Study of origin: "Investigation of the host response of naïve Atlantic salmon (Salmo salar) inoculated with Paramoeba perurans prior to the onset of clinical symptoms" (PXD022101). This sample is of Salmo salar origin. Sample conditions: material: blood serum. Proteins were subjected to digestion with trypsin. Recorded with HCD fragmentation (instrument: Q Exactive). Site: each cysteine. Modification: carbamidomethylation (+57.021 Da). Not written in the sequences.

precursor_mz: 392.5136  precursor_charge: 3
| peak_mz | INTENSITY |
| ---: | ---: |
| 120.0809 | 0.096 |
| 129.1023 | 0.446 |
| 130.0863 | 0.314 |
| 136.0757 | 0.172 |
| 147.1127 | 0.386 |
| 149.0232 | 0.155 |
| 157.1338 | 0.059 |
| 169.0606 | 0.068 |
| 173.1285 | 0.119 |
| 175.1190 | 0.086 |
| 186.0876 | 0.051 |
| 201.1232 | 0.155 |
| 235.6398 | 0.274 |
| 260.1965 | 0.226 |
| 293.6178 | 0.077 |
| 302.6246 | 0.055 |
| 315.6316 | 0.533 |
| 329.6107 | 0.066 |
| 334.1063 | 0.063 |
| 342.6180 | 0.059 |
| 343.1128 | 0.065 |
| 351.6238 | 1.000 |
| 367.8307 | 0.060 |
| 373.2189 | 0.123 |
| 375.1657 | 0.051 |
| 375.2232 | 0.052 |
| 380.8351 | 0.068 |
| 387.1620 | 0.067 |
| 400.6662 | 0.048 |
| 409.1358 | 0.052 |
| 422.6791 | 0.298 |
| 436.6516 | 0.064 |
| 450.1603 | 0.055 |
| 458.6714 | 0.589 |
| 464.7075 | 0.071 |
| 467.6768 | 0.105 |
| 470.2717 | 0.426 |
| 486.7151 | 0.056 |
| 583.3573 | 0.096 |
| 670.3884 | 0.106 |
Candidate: GQTVYDVDLK plus a calcium ion in place of two protons (+37.947 Da), site not determined
Confidence: uncertain, 40%
Lower-ranked matches: none found
Assignments:
| m/z | ion |
|---|---|
| 129.1023 | y(1)-18 |
| 130.0863 | y(1)-17 |
| 136.0757 | imm Y |
| 147.1127 | y(1) |
| 169.0606 | b(2)-17 |
| 186.0876 | b(2) |
| 260.1965 | y(2) |
| 375.2232 | y(3) |
| 387.1620 | y(6)-17(2+) |
| 486.7151 | y(8)-18(2+) |